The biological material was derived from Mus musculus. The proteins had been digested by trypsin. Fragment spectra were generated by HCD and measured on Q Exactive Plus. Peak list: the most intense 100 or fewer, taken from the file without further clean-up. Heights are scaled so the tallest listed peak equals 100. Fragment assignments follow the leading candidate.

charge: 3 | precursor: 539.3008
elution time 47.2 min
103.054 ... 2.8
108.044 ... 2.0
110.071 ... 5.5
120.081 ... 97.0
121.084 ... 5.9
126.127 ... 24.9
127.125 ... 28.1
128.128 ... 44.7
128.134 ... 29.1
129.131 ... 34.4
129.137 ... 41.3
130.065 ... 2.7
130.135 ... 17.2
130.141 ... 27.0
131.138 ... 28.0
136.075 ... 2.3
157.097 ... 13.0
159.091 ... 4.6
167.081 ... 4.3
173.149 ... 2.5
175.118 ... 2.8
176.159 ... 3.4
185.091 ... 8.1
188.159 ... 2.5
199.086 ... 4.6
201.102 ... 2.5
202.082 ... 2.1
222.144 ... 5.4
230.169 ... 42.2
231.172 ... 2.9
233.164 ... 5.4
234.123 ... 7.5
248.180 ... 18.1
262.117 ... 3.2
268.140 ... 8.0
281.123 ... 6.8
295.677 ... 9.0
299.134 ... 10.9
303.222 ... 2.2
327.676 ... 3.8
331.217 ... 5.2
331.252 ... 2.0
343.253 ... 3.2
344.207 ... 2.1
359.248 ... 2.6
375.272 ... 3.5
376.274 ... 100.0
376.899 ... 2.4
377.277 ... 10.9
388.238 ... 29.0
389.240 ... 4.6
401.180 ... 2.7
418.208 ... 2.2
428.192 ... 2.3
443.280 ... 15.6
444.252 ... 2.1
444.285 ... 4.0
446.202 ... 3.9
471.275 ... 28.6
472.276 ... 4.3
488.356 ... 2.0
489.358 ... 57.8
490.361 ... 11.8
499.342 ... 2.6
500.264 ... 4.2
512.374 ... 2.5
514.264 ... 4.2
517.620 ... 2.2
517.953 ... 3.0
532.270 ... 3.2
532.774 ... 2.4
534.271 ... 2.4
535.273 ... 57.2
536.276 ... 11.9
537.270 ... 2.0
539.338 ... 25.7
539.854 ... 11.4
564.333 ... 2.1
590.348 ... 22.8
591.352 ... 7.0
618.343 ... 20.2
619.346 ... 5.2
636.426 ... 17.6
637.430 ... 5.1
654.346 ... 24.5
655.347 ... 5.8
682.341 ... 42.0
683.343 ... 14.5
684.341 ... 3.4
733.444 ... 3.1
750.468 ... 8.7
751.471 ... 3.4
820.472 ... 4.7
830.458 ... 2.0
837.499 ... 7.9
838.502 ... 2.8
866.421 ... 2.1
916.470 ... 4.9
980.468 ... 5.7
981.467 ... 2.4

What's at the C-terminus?
The residue is lysine (K).

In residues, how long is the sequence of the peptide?
A total of 10 residues.

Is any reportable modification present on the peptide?
Yes, it carries a TMT 6/10/11-plex tag on the N-terminus, oxidation on M3 and a TMT 6/10/11-plex tag on K10.

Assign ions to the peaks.
376.274 y1, 489.358 y2, 636.426 y3, 750.468 y4, 837.499 y5, 331.217 b1, 388.238 b2, 535.273 b3, 682.341 b4, 866.421 b6, 980.468 b7, 359.248 y1-17, 733.444 y4-17, 820.472 y5-17, 471.275 b3-64, 618.343 b4-64, 916.470 b7-64, 303.222 a1, 654.346 a4, 157.097 int PS-28, 167.081 int PS-18, 185.091 int PS, 202.082 int SN, 234.123 int NF-28, 262.117 int NF, 281.123 int PSN-18, 299.134 int PSN, 446.202 int FPSN, 120.081 immonium F, 230.169 whole tag, 126.127 reporter ion, 127.125 reporter ion, 128.128 reporter ion, 128.134 reporter ion, 129.131 reporter ion, 129.137 reporter ion, 130.135 reporter ion, 130.141 reporter ion, 131.138 reporter ion, 121.084 immonium F iso1, 231.172 whole tag iso1, 377.277 y1 iso1, 389.240 b2 iso1, 472.276 b3-64 iso1, 490.361 y2 iso1, 536.276 b3 iso1, 619.346 b4-64 iso1, 637.430 y3 iso1, 655.347 a4 iso1, 683.343 b4 iso1, 684.341 b4 iso2, 751.471 y4 iso1, 838.502 y5 iso1, 981.467 b7 iso1

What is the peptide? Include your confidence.
- [TMT6plex]-TGM[Oxidation]FPSNFIK[TMT6plex] (99%)